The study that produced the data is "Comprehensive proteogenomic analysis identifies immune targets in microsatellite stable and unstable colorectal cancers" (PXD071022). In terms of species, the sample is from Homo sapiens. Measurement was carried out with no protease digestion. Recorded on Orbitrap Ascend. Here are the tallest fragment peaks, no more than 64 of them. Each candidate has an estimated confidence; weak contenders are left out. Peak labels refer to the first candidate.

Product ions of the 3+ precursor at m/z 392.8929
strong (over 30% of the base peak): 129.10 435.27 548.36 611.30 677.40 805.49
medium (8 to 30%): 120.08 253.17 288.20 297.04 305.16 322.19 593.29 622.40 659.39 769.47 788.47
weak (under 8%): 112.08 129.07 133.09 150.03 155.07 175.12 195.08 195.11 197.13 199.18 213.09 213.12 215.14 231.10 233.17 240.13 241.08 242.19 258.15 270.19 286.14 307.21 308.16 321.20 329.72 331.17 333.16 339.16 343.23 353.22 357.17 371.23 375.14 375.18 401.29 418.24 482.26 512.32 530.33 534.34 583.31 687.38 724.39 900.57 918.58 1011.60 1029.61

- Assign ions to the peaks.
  {"F immonium": 120.08, "a2": 231.10, "int(KE-H2O)": 240.13, "b2-H2O": 241.08, "int(IK)": 242.19, "int(KE)": 258.15, "int(LR)": 270.19, "y2-NH3": 305.16, "y2": 322.19, "int(EIK-H2O)": 353.22, "int(EIK)": 371.23, "y3-NH3": 418.24, "y3": 435.27, "b4-H2O": 482.26, "int(EILR)": 512.32, "y4": 548.36, "b5-H2O": 611.30, "y5-H2O": 659.39, "y5": 677.40, "b6-H2O": 724.39, "y6-NH3": 788.47, "y6": 805.49, "y7-H2O": 900.57, "y7": 918.58, "y8-H2O": 1029.61}

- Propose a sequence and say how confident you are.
  #1 EEIKEILRF (confident, 99%)

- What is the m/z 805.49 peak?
  The signal at m/z 805.49 is annotated y6: the last 6 residues (KEILRF), charge 1+.

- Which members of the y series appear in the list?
  y2, y3, y4, y5, y6 and y7.